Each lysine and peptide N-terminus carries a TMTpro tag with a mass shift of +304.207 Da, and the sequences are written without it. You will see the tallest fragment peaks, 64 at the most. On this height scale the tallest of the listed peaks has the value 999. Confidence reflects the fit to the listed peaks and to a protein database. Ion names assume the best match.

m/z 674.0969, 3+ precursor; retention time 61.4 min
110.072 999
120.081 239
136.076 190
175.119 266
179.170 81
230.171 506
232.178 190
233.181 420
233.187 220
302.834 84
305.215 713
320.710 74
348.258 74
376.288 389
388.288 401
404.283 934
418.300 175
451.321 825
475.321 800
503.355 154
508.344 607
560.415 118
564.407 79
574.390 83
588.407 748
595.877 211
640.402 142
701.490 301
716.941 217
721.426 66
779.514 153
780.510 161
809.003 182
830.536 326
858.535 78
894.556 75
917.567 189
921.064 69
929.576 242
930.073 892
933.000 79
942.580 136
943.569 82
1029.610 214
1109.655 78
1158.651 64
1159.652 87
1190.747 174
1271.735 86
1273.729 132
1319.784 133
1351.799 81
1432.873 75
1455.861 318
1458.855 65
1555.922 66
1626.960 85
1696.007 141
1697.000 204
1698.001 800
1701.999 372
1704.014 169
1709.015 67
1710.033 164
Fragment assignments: 136.076 imm Y | 305.215 intact tag | 376.288 a1+ | 404.283 b1+ | 451.321 y1+ | 475.321 b2+ | 508.344 y2+ | 560.415 a3+ | 588.407 b3+ | 595.877 y5++ | 701.490 b4+ | 716.941 y7++ | 809.003 y9++ | 830.536 b5+ | 917.567 b6+ | 1190.747 y5+ | 1319.784 y6+ | 1432.873 y7+
Shortlist:
- VAIIESYKGK (prob. 99%)
Calculated mass: 2019.2550 Da; Mass error: +6.9 ppm; Explained intensity: 43%; Backbone bonds with an ion: 8 of 9; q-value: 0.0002; From protein: Platelet glycoprotein 4 (Cd36, Q08857); Species: Mus musculus

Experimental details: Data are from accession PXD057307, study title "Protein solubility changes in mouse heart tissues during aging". Species: Mus musculus. Sample details: material: heart tissue; fraction: 40. The digestion used trypsin. The instrument was Q Exactive HF, and the fragmentation method was HCD.